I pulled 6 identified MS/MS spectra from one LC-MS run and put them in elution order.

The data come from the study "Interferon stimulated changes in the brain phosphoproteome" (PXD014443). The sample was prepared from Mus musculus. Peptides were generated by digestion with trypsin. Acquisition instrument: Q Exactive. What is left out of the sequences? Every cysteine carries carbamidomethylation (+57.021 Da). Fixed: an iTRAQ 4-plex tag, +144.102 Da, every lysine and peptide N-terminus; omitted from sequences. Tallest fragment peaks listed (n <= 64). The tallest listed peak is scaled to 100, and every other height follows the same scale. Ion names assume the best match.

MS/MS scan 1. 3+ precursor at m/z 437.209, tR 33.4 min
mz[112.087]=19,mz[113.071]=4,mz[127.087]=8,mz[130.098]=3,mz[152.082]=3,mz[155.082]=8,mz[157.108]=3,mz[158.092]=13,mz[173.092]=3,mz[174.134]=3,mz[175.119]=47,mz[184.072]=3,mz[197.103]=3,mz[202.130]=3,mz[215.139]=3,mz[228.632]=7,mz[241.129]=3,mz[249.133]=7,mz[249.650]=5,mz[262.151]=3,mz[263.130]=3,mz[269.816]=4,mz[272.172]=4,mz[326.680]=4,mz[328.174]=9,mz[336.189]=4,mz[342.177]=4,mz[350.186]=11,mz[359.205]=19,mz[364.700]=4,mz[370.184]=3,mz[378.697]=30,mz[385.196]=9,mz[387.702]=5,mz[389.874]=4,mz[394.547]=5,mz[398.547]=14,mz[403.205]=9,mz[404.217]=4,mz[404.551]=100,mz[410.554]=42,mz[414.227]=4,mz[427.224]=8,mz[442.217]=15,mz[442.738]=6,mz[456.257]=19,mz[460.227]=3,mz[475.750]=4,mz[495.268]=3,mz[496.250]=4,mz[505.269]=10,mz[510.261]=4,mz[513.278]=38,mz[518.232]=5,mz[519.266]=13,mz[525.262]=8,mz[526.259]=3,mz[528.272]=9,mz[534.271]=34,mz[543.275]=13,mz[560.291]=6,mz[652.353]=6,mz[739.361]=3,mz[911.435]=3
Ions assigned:
175.12 → y(1)
262.15 → y(2)
359.21 → y(3)
456.26 → y(4)
228.63 → y(4)^2
513.28 → y(5)
414.23 → y(8)^2
442.74 → y(9)^2
202.13 → b(1)
157.11 → y(1)-H2O
158.09 → y(1)-NH3
342.18 → y(3)-NH3
495.27 → y(5)-H2O
496.25 → y(5)-NH3
652.35 → y(6)-NH3
326.68 → y(6)-NH3^2
328.17 → b(3)-H3PO4
385.20 → b(4)-H3PO4
442.22 → b(5)-H3PO4
350.19 → b(7)-H3PO4^2
378.70 → b(8)-H3PO4^2
427.22 → b(9)-H3PO4^2
475.75 → b(10)-H3PO4^2
519.27 → b(11)-H3PO4^2
174.13 → a(1)
404.55 → prec-H3PO4^3
127.09 → int(GP-CO)
155.08 → int(GP)
112.09 → imm R-NH3
Shortlist:
1. GGS[Phospho]GGTRGPPSR [98%]
Bonds covered: 8 of 11

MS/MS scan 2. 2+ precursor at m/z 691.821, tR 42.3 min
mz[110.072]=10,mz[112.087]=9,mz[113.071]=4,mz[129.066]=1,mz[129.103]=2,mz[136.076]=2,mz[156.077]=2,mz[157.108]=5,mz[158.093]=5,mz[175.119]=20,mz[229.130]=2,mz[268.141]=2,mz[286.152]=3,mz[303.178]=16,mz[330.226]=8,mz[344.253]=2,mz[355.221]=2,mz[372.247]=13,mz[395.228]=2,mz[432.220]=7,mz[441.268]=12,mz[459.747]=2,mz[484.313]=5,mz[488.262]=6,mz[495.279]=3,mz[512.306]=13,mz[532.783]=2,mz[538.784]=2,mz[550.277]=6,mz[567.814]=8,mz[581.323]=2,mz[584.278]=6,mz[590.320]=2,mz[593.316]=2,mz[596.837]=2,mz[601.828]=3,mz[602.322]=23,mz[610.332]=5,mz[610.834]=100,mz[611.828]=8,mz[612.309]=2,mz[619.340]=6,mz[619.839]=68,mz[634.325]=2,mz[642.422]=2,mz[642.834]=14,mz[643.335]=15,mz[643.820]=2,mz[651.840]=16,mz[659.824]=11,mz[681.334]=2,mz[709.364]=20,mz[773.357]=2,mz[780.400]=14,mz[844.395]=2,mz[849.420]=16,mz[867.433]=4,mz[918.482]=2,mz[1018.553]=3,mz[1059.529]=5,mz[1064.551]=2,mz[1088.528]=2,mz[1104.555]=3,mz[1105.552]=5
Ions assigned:
175.12 → y(1)
303.18 → y(3)
432.22 → y(4)
773.36 → y(7)
844.40 → y(8)
372.25 → b(2)
157.11 → y(1)-H2O
158.09 → y(1)-NH3
229.13 → y(2)-NH3
286.15 → y(3)-NH3
612.31 → y(6)-CH4SO
709.36 → y(7)-CH4SO
780.40 → y(8)-CH4SO
355.22 → b(2)-NH3
441.27 → b(3)-H3PO4
512.31 → b(4)-H3PO4
344.25 → a(2)
642.83 → prec-H3PO4^2
659.82 → prec-CH4SO^2
112.09 → imm R-NH3
643.34 → prec-H3PO4^2 13C
Shortlist:
1. ARS[Phospho]APPM[Oxidation]EGAR [99%]
Bonds covered: 6 of 10 | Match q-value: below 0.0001

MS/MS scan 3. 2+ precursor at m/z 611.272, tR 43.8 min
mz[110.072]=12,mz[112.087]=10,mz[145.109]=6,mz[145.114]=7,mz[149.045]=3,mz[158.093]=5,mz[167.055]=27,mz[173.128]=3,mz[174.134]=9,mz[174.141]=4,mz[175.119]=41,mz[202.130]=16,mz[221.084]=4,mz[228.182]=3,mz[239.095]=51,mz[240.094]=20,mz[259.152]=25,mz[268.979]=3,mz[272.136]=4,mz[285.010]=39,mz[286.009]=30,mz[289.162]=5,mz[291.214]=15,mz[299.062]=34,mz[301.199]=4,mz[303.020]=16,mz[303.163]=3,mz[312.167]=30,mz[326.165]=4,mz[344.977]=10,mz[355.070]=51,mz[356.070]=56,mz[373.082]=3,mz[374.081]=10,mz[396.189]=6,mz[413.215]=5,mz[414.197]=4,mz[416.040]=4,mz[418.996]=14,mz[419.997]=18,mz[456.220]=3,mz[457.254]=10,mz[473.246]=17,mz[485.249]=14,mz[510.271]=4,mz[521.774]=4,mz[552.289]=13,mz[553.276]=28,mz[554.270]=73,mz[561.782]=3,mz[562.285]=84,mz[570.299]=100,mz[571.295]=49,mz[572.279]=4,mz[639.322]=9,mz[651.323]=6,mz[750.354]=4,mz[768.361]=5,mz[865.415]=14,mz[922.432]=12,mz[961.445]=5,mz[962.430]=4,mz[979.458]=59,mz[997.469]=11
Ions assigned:
175.12 → y(1)
289.16 → y(2)
473.25 → y(4)
570.30 → y(5)
202.13 → b(1)
259.15 → b(2)
485.25 → b(4)
158.09 → y(1)-NH3
272.14 → y(2)-NH3
456.22 → y(4)-NH3
552.29 → y(5)-H2O
553.28 → y(5)-NH3
639.32 → y(6)-H3PO4
768.36 → y(7)-H3PO4
865.42 → y(8)-H3PO4
922.43 → y(9)-H3PO4
554.27 → b(5)-H3PO4
651.32 → b(6)-H3PO4
174.13 → a(1)
457.25 → a(4)
562.29 → prec-H3PO4^2
396.19 → int(PPSN)
112.09 → imm R-NH3
145.11 → intact tag
Shortlist:
1. GGPES[Phospho]PPSNR [99%]
Bonds covered: 7 of 9 | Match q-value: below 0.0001

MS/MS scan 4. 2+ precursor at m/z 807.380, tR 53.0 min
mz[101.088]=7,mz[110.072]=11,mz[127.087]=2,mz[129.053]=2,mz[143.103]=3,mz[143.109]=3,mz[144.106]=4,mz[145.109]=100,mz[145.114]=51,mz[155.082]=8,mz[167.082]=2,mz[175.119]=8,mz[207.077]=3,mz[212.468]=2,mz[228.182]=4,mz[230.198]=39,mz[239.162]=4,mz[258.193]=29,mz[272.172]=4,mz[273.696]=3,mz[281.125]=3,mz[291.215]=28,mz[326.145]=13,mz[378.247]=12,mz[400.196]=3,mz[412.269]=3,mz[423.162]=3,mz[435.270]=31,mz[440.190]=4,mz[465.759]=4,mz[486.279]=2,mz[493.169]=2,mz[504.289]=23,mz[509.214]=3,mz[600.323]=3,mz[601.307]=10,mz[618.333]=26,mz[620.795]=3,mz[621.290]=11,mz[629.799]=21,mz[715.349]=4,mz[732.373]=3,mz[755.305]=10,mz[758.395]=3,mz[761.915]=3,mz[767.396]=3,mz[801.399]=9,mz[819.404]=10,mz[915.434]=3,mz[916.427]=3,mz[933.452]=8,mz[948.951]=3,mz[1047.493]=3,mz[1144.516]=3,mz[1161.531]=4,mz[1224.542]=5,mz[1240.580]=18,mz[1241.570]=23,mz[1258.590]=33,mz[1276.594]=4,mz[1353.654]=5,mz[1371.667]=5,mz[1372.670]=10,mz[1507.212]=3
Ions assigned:
291.22 → y(1)
378.25 → y(2)
435.27 → y(3)
258.19 → b(1)
412.27 → b(3)
504.29 → y(4)-H3PO4
618.33 → y(5)-H3PO4
732.37 → y(6)-H3PO4
819.40 → y(7)-H3PO4
933.45 → y(8)-H3PO4
1047.49 → y(9)-H3PO4
1161.53 → y(11)-H3PO4
1258.59 → y(12)-H3PO4
629.80 → y(12)-H3PO4^2
230.20 → a(1)
758.40 → prec-H3PO4^2
127.09 → int(PG-CO)
155.08 → int(PG)
326.15 → int(PGGN)
440.19 → int(PGGNN)
145.11 → intact tag
Shortlist:
1. LPGGNNSNNS[Phospho]GSK [99%]
Bonds covered: 5 of 12

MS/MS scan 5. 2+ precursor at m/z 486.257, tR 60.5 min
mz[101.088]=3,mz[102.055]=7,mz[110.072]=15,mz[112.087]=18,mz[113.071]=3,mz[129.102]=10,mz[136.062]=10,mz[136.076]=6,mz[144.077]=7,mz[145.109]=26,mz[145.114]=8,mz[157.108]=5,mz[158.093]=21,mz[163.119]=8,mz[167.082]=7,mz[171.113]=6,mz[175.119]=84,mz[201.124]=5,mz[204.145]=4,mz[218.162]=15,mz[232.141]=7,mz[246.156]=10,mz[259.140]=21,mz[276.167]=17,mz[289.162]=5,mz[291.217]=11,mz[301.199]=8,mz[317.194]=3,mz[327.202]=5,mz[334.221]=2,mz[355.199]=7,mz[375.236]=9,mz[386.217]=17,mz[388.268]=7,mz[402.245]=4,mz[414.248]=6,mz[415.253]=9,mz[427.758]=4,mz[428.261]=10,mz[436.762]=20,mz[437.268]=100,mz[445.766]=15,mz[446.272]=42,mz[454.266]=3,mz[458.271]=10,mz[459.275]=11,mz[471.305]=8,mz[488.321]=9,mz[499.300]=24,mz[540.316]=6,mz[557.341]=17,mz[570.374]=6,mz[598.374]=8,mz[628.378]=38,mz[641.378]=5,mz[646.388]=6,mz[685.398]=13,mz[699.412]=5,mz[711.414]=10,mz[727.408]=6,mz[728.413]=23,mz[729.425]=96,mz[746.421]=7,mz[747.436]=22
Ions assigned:
175.12 → y(1)
276.17 → y(2)
375.24 → y(3)
488.32 → y(4)
246.16 → b(1)
317.19 → b(2)
157.11 → y(1)-H2O
158.09 → y(1)-NH3
259.14 → y(2)-NH3
557.34 → y(5)-H3PO4
628.38 → y(6)-H3PO4
386.22 → b(3)-H3PO4
499.30 → b(4)-H3PO4
598.37 → b(5)-H3PO4
699.41 → b(6)-H3PO4
218.16 → a(1)
437.27 → prec-H3PO4^2
201.12 → int(VT)
112.09 → imm R-NH3
145.11 → intact tag
Shortlist:
1. TAS[Phospho]LVTR [99%]
Bonds covered: 6 of 6

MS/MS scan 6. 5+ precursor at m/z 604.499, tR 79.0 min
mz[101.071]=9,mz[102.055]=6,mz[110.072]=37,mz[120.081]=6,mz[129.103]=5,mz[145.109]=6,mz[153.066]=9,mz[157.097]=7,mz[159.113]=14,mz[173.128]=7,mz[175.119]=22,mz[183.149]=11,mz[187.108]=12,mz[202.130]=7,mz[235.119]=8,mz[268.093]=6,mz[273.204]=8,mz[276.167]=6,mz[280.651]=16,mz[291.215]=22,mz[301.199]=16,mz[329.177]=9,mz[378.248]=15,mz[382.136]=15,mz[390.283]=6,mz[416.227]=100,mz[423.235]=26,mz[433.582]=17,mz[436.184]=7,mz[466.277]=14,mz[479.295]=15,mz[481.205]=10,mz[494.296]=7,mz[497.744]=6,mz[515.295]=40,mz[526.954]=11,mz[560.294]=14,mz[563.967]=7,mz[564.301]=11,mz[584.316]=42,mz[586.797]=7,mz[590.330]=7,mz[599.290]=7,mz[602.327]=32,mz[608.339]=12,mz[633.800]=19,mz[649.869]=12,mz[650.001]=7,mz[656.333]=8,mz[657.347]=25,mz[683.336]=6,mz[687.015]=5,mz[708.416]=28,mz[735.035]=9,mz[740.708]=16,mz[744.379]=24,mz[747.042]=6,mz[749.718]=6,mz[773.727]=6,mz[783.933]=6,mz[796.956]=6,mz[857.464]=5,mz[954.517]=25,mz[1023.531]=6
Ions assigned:
175.12 → y(1)
276.17 → y(2)
423.24 → y(3)
560.29 → y(4)
280.65 → y(4)^2
657.35 → y(5)
329.18 → y(5)^2
744.38 → y(6)
857.46 → y(7)
954.52 → y(8)
202.13 → b(1)
301.20 → b(2)
416.23 → b(3)
515.30 → b(4)
602.33 → b(5)
1023.53 → y(9)-H3PO4
783.93 → y(12)-H3PO4^2
584.32 → b(5)-H2O
273.20 → a(2)
129.10 → int(VG-CO)
157.10 → int(VG)
159.11 → int(VS-CO)
187.11 → int(VS)
235.12 → int(PH)
382.14 → int(HED)
101.07 → imm Q
102.06 → imm E
110.07 → imm H
120.08 → imm F
145.11 → intact tag
Shortlist:
1. GVDVSVGSQHEDRKDS[Phospho]PISPHFTR [98%]
Bonds covered: 13 of 23 | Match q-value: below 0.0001